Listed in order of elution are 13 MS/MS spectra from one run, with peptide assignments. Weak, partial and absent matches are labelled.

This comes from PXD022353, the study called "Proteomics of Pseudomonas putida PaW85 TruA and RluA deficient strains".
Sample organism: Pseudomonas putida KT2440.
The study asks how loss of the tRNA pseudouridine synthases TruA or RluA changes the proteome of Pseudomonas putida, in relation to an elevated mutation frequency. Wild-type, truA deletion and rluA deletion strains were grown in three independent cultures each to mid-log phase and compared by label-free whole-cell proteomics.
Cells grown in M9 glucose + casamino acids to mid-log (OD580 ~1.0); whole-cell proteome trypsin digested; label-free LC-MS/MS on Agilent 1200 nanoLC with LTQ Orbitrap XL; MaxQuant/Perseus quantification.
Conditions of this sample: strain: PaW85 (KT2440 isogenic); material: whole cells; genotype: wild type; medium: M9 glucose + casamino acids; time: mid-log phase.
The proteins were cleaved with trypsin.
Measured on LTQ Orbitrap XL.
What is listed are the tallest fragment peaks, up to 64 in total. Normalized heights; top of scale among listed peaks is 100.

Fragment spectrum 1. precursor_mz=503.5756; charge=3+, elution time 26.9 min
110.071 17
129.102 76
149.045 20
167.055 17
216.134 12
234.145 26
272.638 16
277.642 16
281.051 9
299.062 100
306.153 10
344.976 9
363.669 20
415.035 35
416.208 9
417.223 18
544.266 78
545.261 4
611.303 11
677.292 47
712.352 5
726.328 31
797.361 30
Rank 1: RMQQPAAN[Deamidated]GHGNAR
ID confidence: 0.40
Marked peaks: 110.071 [Imm-H], 272.638 [b4 2+], 277.642 [y5 2+], 306.153 [y6 2+], 363.669 [y7 2+], 416.208 [b3], 417.223 [y4], 544.266 [b4], 611.303 [y6], 712.352 [b6], 726.328 [y7], 797.361 [y8]

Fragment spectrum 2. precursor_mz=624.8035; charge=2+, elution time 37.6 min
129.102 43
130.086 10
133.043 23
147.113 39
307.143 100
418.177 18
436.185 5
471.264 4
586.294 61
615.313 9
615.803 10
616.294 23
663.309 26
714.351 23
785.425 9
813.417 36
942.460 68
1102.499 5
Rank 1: RNSLN[Deamidated]GAVEC[Carbamidomethyl]K
ID confidence: 0.99
Modified residues: deamidation on N5 and carbamidomethylation on C10 | Calculated monoisotopic mass: 1247.5928 Da | Error: -0.3 ppm | Taxon: Pseudomonas putida | Residues whose order the peaks leave open: R1-L4, G6-A7
Marked peaks: 129.102 [y1-H2O], 130.086 [y1-NH3], 133.043 [Imm-C(cam)], 147.113 [y1], 307.143 [y2], 418.177 [y3-H2O], 436.185 [y3], 471.264 [b4], 586.294 [b5], 615.803 [precursor-H2O 2+], 616.294 [precursor-NH3 2+], 663.309 [y6], 714.351 [b7], 785.425 [a8], 813.417 [b8], 942.460 [b9], 1102.499 [b10]

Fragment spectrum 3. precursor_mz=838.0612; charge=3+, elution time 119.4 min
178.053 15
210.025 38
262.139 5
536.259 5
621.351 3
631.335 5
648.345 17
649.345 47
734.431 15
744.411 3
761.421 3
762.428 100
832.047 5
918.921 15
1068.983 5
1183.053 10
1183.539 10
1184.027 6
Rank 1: C[Carbamidomethyl]RGQSVAGLSERNEYEWNLDK at M+1
ID confidence: 0.60
Marked peaks: 262.139 [y2], 832.047 [precursor-NH3 3+], 918.921 [b16 2+], 1068.983 [b18 2+], 1183.053 [b20 2+]

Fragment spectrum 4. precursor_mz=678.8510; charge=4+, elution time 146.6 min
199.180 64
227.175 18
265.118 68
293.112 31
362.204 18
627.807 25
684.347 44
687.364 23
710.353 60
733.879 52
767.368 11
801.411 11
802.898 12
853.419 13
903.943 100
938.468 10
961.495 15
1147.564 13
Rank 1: YEN[Deamidated]GKVVGIDAVVLSTQHNPEVSQK
ID confidence: 0.90
Modified residues: deamidation on N3 | Calculated monoisotopic mass: 2711.3766 Da | Error: -0.6 ppm | Taxon: Pseudomonas putida | Residues whose order the peaks leave open: Y1-E2, N3-I9, D10-A11, S15-Q17, P20-V22, S23-K25
Marked peaks: 265.118 [a2], 293.112 [b2], 362.204 [y3], 627.807 [y11 2+], 684.347 [y12 2+], 687.364 [y6], 733.879 [y13 2+], 801.411 [y7], 938.468 [y8], 961.495 [b9], 1147.564 [b11]

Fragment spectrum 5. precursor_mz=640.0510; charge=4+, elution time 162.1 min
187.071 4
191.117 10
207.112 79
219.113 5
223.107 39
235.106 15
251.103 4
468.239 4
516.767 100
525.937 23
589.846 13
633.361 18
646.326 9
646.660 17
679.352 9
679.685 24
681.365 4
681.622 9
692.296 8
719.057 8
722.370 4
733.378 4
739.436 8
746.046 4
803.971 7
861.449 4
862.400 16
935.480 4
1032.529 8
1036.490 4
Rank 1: SFSYADGLMVTHSNALGLGC[Carbamidomethyl]HYR at M+1
ID confidence: 0.60
Marked peaks: 207.112 [a2], 235.106 [b2], 692.296 [y5], 862.400 [y7], 1036.490 [y19 2+]

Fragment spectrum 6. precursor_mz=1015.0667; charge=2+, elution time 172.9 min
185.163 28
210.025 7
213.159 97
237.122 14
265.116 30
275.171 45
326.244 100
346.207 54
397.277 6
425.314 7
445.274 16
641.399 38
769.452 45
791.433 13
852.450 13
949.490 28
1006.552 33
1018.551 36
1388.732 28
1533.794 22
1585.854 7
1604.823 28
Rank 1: VLLVANGEEVTIGAPVVAGAK, carrying a sodium ion in place of a proton (+21.982 Da) at an undetermined site
ID confidence: 0.40
Marked peaks: 185.163 [a2], 213.159 [b2], 275.171 [y3], 326.244 [b3], 346.207 [y4], 425.314 [b4], 445.274 [y5], 641.399 [y7], 769.452 [y9], 852.450 [y18 2+], 1006.552 [precursor-NH3 2+], 1388.732 [b14], 1533.794 [y16], 1604.823 [y17]

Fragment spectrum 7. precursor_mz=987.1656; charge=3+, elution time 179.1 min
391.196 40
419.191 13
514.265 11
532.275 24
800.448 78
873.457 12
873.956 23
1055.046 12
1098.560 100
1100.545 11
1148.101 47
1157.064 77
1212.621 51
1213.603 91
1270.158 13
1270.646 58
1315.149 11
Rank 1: TPGYLIDGEYFSASDLATKQPATAEALK at M+2
ID confidence: 0.50
Next best: TPGYLIDGEYFSGTDLATKQPATAEALK at M+2 (0.05)
Marked peaks under the best match: 391.196 [a4], 419.191 [b4], 514.265 [b5-H2O], 532.275 [b5], 800.448 [y8], 1157.064 [y22 2+], 1213.603 [y23 2+]

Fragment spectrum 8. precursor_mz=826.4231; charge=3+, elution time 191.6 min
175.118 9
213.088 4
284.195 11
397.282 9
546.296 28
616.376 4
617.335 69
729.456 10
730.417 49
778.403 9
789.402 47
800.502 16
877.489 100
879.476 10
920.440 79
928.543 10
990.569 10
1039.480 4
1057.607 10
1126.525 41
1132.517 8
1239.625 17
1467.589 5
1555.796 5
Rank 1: RWDFALMPDASQEQALEALRK at M+2
ID confidence: 0.90
Modified residues: none | Calculated monoisotopic mass: 2474.2376 Da | Taxon: Pseudomonas putida | Residues whose order the peaks leave open: R1-L6, P8-D9, A10-Q12, E17-K21
Marked peaks: 616.376 [y5], 729.456 [y6], 778.403 [y14 2+], 789.402 [b6], 800.502 [y7], 920.440 [b7], 928.543 [y8], 1057.607 [y9], 1132.517 [b9], 1555.796 [y14]

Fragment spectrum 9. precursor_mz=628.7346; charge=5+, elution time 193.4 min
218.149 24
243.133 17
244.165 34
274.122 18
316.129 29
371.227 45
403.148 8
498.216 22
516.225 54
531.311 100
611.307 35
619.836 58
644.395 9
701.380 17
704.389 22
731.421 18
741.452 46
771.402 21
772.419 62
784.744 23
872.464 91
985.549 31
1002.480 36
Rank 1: EIWEIDPAKHEQGLVVHTAGWPLDVVAK at M+2
ID confidence: 0.60
Marked peaks: 218.149 [y2], 243.133 [b2], 371.227 [y7 2+], 531.311 [y5], 644.395 [y6], 741.452 [y7]

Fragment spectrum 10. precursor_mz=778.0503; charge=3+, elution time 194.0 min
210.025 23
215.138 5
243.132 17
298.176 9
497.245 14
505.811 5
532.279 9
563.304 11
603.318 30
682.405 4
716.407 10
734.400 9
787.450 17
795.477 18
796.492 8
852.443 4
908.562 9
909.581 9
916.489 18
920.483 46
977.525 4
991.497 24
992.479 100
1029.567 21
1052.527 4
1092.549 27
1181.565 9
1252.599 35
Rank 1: MQLEDTGQGNEVLEALAQTQR at M+1
ID confidence: 0.85
Modified residues: none | Calculated monoisotopic mass: 2330.1172 Da | Taxon: Pseudomonas putida | Residues whose order the peaks leave open: M1-V12, Q18-R21
Marked peaks: 532.279 [y4], 603.318 [y5], 716.407 [y6], 787.450 [y7], 916.489 [y8], 1029.567 [y9]

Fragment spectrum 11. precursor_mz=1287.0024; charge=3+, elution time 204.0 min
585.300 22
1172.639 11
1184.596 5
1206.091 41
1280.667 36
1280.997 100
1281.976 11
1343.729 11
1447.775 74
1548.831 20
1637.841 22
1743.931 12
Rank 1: LKNNDGSSDEIKVDGVFIAIGHTPNTSLFEGQLTLK at M+1
ID confidence: 0.50
Marked peaks: 585.300 [b5], 1206.091 [b23 2+], 1280.667 [precursor-H2O 3+], 1280.997 [precursor-NH3 3+], 1447.775 [y13], 1548.831 [y14]

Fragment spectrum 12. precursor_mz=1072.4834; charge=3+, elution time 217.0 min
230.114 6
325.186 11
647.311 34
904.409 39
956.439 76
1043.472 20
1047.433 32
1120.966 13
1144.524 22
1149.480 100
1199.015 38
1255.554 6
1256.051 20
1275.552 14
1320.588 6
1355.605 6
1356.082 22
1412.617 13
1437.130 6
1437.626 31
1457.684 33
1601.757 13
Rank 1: GATIYAELVGFGMSGDAYHMTSPPDTGDGAAR
ID confidence: 0.65
Next best: GATIYAELVGFGM[Oxidation]SGDAFHMTSPPDTGDGAAR (0.20)
Marked peaks under the best match: 230.114 [b3], 325.186 [b4-H2O], 647.311 [y7], 956.439 [y10], 1043.472 [y11], 1047.433 [y21 2+], 1120.966 [y22 2+], 1144.524 [y12], 1149.480 [y23 2+], 1199.015 [y24 2+], 1255.554 [y25 2+], 1275.552 [y13], 1355.605 [y27 2+], 1412.617 [y14], 1437.130 [y28 2+]

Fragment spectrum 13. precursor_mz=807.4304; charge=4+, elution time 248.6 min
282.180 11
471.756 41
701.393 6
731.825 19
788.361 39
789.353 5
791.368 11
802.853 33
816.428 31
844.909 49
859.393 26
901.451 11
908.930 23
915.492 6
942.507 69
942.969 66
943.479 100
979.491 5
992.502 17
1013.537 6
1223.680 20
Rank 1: M[Oxidation]APHPLFDVEGHDLIITVPLAPWEAALGAK at M+2
ID confidence: 0.60
Marked peaks: 282.180 [internal-PLA], 471.756 [y9 2+], 731.825 [b13 2+], 788.361 [b14 2+], 844.909 [b15 2+], 901.451 [b16 2+], 942.507 [y9], 942.969 [b17-H2O 2+], 992.502 [b18-H2O 2+], 1013.537 [y10], 1223.680 [y12]